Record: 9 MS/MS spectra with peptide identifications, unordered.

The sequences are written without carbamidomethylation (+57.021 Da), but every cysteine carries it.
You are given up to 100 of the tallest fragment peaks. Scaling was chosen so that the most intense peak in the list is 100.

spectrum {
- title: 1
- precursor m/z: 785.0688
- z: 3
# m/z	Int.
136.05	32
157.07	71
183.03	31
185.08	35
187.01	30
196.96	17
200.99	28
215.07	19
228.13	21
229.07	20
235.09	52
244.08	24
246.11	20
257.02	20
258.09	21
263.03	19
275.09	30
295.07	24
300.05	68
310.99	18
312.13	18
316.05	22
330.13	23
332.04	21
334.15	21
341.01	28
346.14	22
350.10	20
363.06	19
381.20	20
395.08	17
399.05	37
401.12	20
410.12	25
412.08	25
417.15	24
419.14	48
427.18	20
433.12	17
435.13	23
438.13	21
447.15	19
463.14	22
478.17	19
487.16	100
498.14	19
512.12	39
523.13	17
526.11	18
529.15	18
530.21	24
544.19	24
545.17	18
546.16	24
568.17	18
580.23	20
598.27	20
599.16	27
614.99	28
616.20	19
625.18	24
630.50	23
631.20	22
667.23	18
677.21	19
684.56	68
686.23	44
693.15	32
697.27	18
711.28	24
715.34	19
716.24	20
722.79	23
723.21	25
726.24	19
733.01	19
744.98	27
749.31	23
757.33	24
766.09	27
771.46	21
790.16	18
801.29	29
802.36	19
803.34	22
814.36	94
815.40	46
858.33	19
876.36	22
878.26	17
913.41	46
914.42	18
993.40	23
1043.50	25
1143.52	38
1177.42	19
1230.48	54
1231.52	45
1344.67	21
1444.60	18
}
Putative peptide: LADFFSDITISTEVGAAKPDQK
How sure: confident
Other contenders: n/a
Protein's organism: Trichodesmium erythraeum
Labelled peaks:
487.16 → y4
814.36 → y8
157.07 → a2
300.05 → b3
1230.48 → y12
419.14 → a4
913.41 → y9
815.40 → y8 iso1
1231.52 → y12 iso1
686.23 → y6
1143.52 → y11
185.08 → b2
275.09 → y2
244.08 → y4(2+)
757.33 → y7
722.79 → y14(2+)
258.09 → y2-NH3
257.02 → y2-H2O
598.27 → y5-NH3
447.15 → b4
1444.60 → y14
914.42 → y9 iso1

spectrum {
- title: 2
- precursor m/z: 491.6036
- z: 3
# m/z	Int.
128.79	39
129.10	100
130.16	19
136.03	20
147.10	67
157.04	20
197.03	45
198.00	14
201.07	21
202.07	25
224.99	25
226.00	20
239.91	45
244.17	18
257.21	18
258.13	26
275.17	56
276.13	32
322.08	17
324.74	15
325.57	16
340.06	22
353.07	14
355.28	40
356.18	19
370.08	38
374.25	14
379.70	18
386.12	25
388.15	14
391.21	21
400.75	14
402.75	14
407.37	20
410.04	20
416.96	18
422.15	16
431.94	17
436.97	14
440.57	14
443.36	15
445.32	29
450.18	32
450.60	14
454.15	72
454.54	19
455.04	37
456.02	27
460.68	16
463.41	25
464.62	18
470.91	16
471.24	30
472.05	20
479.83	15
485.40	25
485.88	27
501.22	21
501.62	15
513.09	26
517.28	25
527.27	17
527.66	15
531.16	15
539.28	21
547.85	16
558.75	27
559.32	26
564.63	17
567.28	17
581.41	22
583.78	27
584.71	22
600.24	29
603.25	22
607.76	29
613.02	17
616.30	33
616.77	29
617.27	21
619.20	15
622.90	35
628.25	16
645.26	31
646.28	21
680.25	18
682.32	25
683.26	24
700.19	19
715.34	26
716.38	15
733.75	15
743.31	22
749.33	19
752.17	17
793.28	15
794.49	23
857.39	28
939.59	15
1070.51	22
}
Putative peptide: QLDDLDKQIEKK
How sure: confident
Other contenders: n/a
Protein's organism: Trichodesmium erythraeum
Labelled peaks:
129.10 → y1-H2O
454.15 → b4-H2O
147.10 → y1
275.17 → y2
616.30 → y10(2+)
645.26 → y5
485.88 → prec-H2O(3+)
558.75 → y9(2+)
517.28 → y4
501.22 → y8(2+)
700.19 → b6
257.21 → y2-H2O
567.28 → b5-H2O

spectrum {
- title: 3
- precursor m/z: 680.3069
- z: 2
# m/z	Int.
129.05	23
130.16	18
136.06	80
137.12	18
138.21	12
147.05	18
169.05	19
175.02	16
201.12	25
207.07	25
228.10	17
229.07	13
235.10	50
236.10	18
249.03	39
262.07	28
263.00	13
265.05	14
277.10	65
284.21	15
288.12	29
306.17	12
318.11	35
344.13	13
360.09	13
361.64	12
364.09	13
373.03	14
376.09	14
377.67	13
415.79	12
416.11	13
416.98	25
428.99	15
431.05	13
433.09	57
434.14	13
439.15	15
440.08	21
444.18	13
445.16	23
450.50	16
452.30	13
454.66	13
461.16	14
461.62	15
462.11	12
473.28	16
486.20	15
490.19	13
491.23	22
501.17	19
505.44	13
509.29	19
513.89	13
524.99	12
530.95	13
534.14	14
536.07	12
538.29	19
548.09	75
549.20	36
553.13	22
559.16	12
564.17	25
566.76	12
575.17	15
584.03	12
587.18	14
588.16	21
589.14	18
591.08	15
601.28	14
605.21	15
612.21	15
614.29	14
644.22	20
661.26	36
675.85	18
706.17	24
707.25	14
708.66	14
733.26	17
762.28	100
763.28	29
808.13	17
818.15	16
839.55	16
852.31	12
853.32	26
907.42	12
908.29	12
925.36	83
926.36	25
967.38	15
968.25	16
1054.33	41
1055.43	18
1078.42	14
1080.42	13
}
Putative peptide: ASFEYTIDDGNK
How sure: confident
Other contenders: n/a
Protein's organism: Trichodesmium erythraeum
Labelled peaks:
762.28 → y7
925.36 → y8
136.06 → imm Y
548.09 → y5
433.09 → y4
1054.33 → y9
549.20 → y5 iso1
661.26 → y6
318.11 → y3
288.12 → b3-H2O
763.28 → y7 iso1
926.36 → y8 iso1
129.05 → y1-H2O
644.22 → y6-NH3
1055.43 → y9 iso1
147.05 → y1
434.14 → y4 iso1
416.11 → y4-NH3
306.17 → b3
908.29 → y8-NH3

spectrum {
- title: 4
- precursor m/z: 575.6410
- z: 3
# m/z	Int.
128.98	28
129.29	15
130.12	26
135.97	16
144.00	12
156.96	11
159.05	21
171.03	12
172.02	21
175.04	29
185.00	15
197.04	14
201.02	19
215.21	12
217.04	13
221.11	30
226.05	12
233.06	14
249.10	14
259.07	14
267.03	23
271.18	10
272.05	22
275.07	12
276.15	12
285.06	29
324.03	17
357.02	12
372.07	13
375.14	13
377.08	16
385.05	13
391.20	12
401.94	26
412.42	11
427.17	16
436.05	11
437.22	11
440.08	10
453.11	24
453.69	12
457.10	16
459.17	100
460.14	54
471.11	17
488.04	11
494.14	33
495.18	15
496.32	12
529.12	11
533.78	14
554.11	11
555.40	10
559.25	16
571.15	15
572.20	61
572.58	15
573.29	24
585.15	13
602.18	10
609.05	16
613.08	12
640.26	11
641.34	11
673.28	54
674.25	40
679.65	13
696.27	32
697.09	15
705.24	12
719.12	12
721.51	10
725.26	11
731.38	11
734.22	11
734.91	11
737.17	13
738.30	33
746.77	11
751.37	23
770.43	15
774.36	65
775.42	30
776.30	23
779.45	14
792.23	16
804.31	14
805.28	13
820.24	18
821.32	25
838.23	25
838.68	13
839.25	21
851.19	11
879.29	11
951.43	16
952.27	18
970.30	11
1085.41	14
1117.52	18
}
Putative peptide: NGLWHETITTLGNLR
How sure: confident
Other contenders: n/a
Protein's organism: Trichodesmium erythraeum
Labelled peaks:
459.17 → y4
774.36 → y7
572.20 → y5
673.28 → y6
775.42 → y7 iso1
285.06 → b3
175.04 → y1
838.23 → b7
453.11 → b4-H2O
267.03 → b3-H2O
172.02 → b2
159.05 → imm W
1117.52 → y10
471.11 → b4
951.43 → b8
559.25 → y10(2+)
737.17 → b6
144.00 → a2

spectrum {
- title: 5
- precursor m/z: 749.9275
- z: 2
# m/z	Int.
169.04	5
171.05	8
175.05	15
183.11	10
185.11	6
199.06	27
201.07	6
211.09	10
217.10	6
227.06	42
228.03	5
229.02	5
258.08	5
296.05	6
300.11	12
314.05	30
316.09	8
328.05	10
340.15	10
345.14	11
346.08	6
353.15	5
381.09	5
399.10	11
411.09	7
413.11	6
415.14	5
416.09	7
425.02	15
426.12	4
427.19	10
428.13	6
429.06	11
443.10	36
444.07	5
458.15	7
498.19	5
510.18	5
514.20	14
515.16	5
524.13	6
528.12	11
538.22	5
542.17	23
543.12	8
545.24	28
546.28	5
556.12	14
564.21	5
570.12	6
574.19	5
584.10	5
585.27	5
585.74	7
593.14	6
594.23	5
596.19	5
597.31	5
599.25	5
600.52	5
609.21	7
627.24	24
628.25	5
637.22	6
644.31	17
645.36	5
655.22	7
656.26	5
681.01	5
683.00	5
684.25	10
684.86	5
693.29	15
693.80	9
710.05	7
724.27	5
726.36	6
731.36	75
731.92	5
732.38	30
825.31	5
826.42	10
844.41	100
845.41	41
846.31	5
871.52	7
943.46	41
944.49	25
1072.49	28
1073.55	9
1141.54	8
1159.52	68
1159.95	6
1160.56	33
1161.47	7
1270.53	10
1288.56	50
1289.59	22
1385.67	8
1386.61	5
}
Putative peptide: IPESEVLSVSGLLR
How sure: confident
Other contenders: n/a
Protein's organism: Trichodesmium erythraeum
Labelled peaks:
844.41 → y8
731.36 → y7
1159.52 → y11
1288.56 → y12
943.46 → y9
845.41 → y8 iso1
1072.49 → y10
545.24 → y5
944.49 → y9 iso1
627.24 → a6 or y6-NH3
1289.59 → y12 iso1
644.31 → y6
175.05 → y1
693.29 → y13(2+)
556.12 → b5
528.12 → a5
399.10 → a4
183.11 → a2
211.09 → b2
340.15 → b3
1270.53 → y12-H2O
684.25 → y13-H2O(2+)
826.42 → y8-H2O
427.19 → b4
1073.55 → y10 iso1
1385.67 → y13
1141.54 → y11-H2O
458.15 → y4
655.22 → b6
637.22 → b6-H2O
1386.61 → y13 iso1
645.36 → y6 iso1
538.22 → b5-H2O
546.28 → y5 iso1

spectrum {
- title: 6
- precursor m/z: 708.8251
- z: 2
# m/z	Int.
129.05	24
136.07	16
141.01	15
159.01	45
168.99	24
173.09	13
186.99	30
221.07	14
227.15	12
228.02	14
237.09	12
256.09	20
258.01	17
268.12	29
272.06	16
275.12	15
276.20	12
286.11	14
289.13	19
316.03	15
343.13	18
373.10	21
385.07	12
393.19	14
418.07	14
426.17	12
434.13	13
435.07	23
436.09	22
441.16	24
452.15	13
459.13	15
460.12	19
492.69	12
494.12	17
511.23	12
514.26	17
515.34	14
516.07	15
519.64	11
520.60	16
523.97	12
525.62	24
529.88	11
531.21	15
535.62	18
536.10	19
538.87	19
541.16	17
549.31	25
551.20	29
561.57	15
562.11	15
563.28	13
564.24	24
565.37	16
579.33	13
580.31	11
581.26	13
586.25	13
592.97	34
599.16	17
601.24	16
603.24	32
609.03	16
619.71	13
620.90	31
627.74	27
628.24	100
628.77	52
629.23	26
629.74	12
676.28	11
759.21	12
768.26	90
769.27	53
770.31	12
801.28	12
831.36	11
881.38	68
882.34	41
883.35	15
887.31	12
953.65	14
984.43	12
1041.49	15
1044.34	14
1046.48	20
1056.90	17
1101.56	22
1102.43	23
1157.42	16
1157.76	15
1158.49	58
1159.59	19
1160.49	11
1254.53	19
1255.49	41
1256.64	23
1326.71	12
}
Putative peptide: DAEGYLGFECKK
How sure: confident
Other contenders: n/a
Protein's organism: Trichodesmium erythraeum
Labelled peaks:
768.26 → y6
881.38 → y7
769.27 → y6 iso1
159.01 → a2
882.34 → y7 iso1
186.99 → b2
551.20 → y9(2+)
129.05 → y1-H2O
168.99 → b2-H2O
441.16 → y7(2+)
564.24 → y4
435.07 → y3
1101.56 → y9
373.10 → b4
536.10 → b5
136.07 → imm Y
316.03 → b3
275.12 → y2
1044.34 → y8

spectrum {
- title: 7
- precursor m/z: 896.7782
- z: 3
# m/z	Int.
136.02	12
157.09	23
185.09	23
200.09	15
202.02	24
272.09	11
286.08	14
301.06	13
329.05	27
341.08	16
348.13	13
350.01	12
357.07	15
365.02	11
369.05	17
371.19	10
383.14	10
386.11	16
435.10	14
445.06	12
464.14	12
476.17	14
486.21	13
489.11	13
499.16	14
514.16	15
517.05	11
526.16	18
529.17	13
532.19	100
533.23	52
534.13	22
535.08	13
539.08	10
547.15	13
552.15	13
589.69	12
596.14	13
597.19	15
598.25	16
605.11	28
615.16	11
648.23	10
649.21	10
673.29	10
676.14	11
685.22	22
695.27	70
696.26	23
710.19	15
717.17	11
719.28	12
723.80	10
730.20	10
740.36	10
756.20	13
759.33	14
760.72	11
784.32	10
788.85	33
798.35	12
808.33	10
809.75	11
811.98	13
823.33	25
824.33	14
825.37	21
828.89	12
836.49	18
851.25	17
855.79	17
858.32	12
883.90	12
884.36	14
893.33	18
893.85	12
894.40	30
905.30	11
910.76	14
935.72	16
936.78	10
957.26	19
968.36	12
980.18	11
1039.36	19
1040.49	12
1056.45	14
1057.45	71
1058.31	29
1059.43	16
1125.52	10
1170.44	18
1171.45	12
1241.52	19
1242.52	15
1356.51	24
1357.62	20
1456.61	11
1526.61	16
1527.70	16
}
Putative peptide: LASNYDAVAQEAVDAIYAKYPSGSGK
How sure: confident
Other contenders: n/a
Protein's organism: Trichodesmium erythraeum
Labelled peaks:
532.19 → y6
1057.45 → y10
695.27 → y7
894.40 → y9
1058.31 → y10 iso1
823.33 → y8
1356.51 → y13
696.26 → y7 iso1
157.09 → a2
185.09 → b2
1357.62 → y13 iso1
1241.52 → y12
1170.44 → y11
386.11 → b4
514.16 → y6-H2O
1242.52 → y12 iso1
435.10 → y5
824.33 → y8 iso1
348.13 → y4
529.17 → y10(2+)
1171.45 → y11 iso1
136.02 → imm Y
905.30 → b9
272.09 → b3

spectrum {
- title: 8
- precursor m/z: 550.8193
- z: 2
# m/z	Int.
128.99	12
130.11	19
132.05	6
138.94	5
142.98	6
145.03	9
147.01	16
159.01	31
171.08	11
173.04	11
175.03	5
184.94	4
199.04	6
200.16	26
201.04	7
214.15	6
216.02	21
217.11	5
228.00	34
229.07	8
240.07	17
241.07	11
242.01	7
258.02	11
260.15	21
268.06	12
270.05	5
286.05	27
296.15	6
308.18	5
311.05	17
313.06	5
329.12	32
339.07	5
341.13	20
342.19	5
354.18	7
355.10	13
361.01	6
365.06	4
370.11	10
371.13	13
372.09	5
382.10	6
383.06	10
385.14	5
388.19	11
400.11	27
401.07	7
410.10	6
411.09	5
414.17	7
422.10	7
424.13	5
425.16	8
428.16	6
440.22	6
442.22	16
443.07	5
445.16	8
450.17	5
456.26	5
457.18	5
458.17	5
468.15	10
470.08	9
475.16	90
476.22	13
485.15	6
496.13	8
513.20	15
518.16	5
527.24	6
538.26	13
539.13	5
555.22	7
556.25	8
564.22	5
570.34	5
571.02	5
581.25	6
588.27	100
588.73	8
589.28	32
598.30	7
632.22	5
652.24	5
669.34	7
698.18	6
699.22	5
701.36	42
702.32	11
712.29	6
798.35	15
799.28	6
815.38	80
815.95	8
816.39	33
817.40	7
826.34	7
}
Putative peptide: DGINIISQIK
How sure: confident
Other contenders: n/a
Protein's organism: Trichodesmium erythraeum
Labelled peaks:
588.27 → y5
475.16 → y4
815.38 → y7
701.36 → y6
400.11 → b4
286.05 → b3
260.15 → y2
147.01 → y1
798.35 → y7-NH3
513.20 → b5
371.13 → y3-NH3
476.22 → y4 iso1
128.99 → y1-H2O
268.06 → b3-H2O
388.19 → y3
258.02 → a3
702.32 → y6 iso1
173.04 → b2
370.11 → y3-H2O
383.06 → b4-NH3
145.03 → a2
496.13 → b5-NH3
401.07 → b4 iso1
799.28 → y7-NH3 iso1
382.10 → b4-H2O
458.17 → y4-NH3
570.34 → y5-H2O

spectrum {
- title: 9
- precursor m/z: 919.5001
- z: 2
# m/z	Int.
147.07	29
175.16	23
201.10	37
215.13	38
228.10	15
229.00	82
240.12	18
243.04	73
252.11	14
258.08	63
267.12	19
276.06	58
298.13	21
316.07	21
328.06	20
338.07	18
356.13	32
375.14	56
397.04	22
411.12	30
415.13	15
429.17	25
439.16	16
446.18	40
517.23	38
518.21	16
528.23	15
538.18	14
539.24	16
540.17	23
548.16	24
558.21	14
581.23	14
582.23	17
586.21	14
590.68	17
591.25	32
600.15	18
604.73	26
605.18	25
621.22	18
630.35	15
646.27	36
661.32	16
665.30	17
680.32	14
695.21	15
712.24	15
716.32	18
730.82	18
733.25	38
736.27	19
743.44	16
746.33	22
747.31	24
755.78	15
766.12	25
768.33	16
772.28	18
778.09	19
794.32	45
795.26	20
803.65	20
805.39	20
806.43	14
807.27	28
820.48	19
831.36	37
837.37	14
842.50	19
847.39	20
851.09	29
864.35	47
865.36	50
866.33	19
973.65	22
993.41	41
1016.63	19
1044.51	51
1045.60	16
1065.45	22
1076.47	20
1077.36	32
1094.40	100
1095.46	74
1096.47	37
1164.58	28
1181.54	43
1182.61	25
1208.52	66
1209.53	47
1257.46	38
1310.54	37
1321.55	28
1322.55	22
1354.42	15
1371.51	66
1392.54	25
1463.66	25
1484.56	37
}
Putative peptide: VEVSLEHATELLAAVEK
How sure: confident
Other contenders: n/a
Protein's organism: Trichodesmium erythraeum
Labelled peaks:
229.00 → b2
1208.52 → b11
276.06 → y2
375.14 → y3
1044.51 → y10
865.36 → b8
1209.53 → b11 iso1
794.32 → b7
1181.54 → y11
446.18 → y4
517.23 → y5
201.10 → a2
1310.54 → y12
591.25 → y11(2+)
147.07 → y1
1321.55 → b12
1164.58 → y11-NH3
1463.66 → b14
1182.61 → y11 iso1
1392.54 → b13
429.17 → y4-NH3
1322.55 → b12 iso1
397.04 → b4-H2O
847.39 → b8-H2O
328.06 → b3
795.26 → b7 iso1
805.39 → y15(2+)
866.33 → b8 iso1
1045.60 → y10 iso1
518.21 → y5 iso1
743.44 → y7
630.35 → y6
415.13 → b4
528.23 → b5
755.78 → y14(2+)
837.37 → a8 or b16-H2O(2+)

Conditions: The sample analysed here came from Trichodesmium erythraeum IMS101. Sample conditions: strain: IMS101. Protein cleavage by trypsin. MS instrument: Orbitrap Fusion. MS2 resolution: low (0.5 m/z tolerance).